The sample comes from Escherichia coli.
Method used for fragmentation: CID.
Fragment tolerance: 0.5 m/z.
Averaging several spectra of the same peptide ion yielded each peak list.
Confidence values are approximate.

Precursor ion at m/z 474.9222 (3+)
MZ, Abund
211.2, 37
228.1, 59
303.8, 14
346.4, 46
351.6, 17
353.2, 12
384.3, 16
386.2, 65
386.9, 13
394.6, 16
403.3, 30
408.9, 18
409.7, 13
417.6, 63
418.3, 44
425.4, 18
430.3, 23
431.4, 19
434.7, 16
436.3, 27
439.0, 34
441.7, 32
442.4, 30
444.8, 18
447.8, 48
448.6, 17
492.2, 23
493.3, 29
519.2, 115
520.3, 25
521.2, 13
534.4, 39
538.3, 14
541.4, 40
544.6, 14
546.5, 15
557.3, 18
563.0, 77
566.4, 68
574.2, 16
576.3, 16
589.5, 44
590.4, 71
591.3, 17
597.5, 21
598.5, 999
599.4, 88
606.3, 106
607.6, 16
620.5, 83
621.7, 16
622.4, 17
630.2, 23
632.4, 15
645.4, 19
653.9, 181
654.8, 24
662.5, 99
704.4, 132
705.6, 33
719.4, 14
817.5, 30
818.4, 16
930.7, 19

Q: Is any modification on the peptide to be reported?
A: Yes, it carries oxidation on M11.

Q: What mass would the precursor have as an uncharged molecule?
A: Neutral mass = 3 × (m/z − 1.00728) = 1421.745 Da.

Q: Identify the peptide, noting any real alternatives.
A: VQAGHLINAPM[+15.9949]QK 99%

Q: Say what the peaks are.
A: {"598.5": "y11^2", "704.4": "y6", "519.2": "y4", "606.3": "b6", "662.5": "y12^2", "563.0": "y10^2", "590.4": "y5", "228.1": "b2", "534.4": "y9^2", "211.2": "b2-NH3", "705.6": "y6 M+1", "817.5": "y7", "493.3": "b5", "520.3": "y4 M+1", "591.3": "y5 M+1", "818.4": "y7 M+1"}

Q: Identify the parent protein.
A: Zinc import ATP-binding protein ZnuC (znuC, P0A9X1), residues 108 to 120.

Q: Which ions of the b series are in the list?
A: b2, b5 and b6.